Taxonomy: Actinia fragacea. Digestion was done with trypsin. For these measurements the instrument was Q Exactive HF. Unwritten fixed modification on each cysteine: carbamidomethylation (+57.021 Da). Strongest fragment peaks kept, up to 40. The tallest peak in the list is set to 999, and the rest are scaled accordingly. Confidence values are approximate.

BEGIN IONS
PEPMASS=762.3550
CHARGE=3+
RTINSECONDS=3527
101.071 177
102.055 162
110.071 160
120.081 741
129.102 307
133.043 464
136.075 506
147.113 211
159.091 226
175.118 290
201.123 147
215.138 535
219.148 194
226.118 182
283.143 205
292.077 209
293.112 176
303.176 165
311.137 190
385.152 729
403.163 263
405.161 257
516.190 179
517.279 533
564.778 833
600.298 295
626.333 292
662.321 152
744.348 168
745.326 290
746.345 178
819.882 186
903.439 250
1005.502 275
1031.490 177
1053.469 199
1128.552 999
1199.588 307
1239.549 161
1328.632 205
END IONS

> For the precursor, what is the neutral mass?
Evaluating 3 × (m/z − 1.00728) gives 2284.043 Da.

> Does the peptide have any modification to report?
No reportable modification.

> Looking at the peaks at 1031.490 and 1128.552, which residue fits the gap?
gap=97.062; residue=proline (P); residue mass=97.053

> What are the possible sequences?
EICMLFYEAPQNYSHVQR
Assignment confidence: confident, 99%
Runners-up: n/a

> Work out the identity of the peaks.
y1 175.118, y2 303.176, y5 626.333, y7 903.439, y8 1031.490, y9 1128.552, y9(2+) 564.778, y10 1199.588, y10(2+) 600.298, y11 1328.632, y12(2+) 746.345, y13(2+) 819.882, b3 403.163, b3-18 385.152, b4-18 516.190, a1 102.055, a2 215.138, int. PQ 226.118, int. FY-28 283.143, int. CM 292.077, int. YE 293.112, int. FY 311.137, int. ICM 405.161, immonium Q 101.071, immonium H 110.071, immonium F 120.081, immonium C(cam) 133.043, immonium Y 136.075

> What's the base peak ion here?
The ion observed at m/z 1128.552 is y9. It represents the last 9 residues (PQNYSHVQR), charge 1+.